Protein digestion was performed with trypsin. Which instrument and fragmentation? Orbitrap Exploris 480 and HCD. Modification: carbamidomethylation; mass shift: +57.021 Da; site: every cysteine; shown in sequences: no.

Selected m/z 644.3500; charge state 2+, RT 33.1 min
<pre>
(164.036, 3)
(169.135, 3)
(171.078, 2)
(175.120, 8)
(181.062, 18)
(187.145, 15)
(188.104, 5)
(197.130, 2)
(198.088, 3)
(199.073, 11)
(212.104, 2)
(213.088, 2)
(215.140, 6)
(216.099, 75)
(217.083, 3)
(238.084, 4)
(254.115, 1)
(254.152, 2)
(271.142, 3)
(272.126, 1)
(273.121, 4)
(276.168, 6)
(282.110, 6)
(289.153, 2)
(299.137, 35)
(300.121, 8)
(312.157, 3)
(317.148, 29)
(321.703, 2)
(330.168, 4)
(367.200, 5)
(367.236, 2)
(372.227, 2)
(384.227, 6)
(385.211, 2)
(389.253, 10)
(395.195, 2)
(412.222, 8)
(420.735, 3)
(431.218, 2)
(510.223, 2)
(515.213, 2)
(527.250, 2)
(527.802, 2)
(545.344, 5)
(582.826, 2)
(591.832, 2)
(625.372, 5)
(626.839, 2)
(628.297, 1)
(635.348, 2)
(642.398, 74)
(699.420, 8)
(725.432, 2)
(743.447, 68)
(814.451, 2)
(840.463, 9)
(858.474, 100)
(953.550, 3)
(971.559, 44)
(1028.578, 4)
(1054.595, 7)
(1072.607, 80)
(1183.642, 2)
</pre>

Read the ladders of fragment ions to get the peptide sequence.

The precursor sits at m/z 644.3500 with charge 2+, so the neutral mass is 1286.685 Da.

From a start of water plus a proton (19.018), the y ions read from the C-terminal end:
y1 175.120: +156.102 = R
y2 276.168: +101.048 = T
y3 389.253: +113.085 = L/I
y(n) 545.344: +156.091 = a gap that may be R, or G + V (this step gives no order)
y(n) 642.398: +97.054 = P
y(n) 743.447: +101.049 = T
y(n) 858.474: +115.027 = D
y(n) 971.559: +113.085 = L/I
y(n) 1072.607: +101.048 = T
From the final y ion to the full peptide (MH+): 215.09 = a gap that may be N + T, or Q + S (this step gives no order)

b fragments, read from the N-terminus, starting with one proton (1.007):
b2 216.099: +215.092 = a gap that may be N + T, or Q + S (this step gives no order)
b3 317.148: +101.049 = T

These singly charged ions give only part of the sequence: <gap 215.092>TLDTP<gap 156.091>LTR. L stands for leucine or isoleucine, which have the same mass.

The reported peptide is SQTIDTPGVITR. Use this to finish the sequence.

215.092 = SQ (calculated 215.091)
156.091 = GV (calculated 156.090)
Total: 1286.683 Da calculated, 1286.685 Da from the precursor.

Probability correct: 99%
What each peak is: 175.120: y(1); 187.145: int(TI-CO); 188.104: a(2); 197.130: int(TI-H2O); 198.088: b(2)-H2O; 199.073: b(2)-NH3; 215.140: int(TI); 216.099: b(2); 217.083: int(DT); 254.152: int(PGV); 276.168: y(2); 289.153: a(3); 299.137: b(3)-H2O; 300.121: b(3)-NH3; 312.157: int(TID-H2O); 317.148: b(3); 321.703: y(6)++; 330.168: int(TID); 367.236: int(PGVI); 372.227: y(7)++; 389.253: y(3); 412.222: b(4)-H2O; 420.735: y(8)-H2O++; 431.218: int(TIDT); 527.250: b(5)-H2O; 527.802: y(10)-H2O++; 545.344: y(5); 591.832: y(11)-H2O++; 625.372: y(6)-NH3; 628.297: b(6)-H2O; 635.348: precursor-H2O++; 642.398: y(6); 725.432: y(7)-H2O; 743.447: y(7); 840.463: y(8)-H2O; 858.474: y(8); 953.550: y(9)-H2O; 971.559: y(9); 1054.595: y(10)-H2O; 1072.607: y(10); 1183.642: y(11)-NH3